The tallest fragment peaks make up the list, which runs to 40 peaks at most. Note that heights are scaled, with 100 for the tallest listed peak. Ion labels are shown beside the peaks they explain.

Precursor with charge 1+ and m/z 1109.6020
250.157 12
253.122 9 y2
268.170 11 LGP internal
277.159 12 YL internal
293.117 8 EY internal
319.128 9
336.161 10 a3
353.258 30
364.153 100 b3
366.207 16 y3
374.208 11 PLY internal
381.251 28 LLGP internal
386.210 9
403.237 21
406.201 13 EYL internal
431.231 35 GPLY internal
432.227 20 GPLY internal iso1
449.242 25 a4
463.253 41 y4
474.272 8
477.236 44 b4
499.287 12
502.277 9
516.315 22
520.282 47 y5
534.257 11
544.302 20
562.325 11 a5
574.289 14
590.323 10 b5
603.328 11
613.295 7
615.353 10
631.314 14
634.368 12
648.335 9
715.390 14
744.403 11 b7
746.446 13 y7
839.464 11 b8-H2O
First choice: AEYLLGPLYA (99%)
Modified residues: none; Calculated mass: 1108.5805 Da; Precursor error: +12.9 ppm; Backbone bonds with an ion: 6 of 9; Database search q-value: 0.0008; From protein: Serine/threonine-protein kinase ATR (ATR, Q13535); Protein positions: 389-398; Organism: Homo sapiens

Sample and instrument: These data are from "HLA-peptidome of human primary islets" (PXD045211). Species sampled: Homo sapiens. Sample details: material: pancreatic islets; clinical group: non-diabetic donor; treatment: none (untreated); extract: HLA class I-bound peptides (W6/32 immunoprecipitation). The experiment did not involve protease digestion of the sample. The mass spectrometer was timsTOF SCP.